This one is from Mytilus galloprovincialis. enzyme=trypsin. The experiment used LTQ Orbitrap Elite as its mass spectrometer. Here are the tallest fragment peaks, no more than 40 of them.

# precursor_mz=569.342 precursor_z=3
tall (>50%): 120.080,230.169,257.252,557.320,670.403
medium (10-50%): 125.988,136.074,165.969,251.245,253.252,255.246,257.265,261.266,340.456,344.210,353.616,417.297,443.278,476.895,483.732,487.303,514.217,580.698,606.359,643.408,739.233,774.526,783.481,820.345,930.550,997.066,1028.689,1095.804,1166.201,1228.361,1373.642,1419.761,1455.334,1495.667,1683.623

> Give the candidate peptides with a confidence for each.
[TMT6plex]-NVNLIFAVTEK[TMT6plex] (prob. 99%)

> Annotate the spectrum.
y3 606.36, b1 344.21, b2 443.28, b3 557.32, b4 670.40, b5 783.48, b6 930.55, y2-H2O 487.30, immonium F 120.08, cleaved tag 230.17

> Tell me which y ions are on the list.
y3.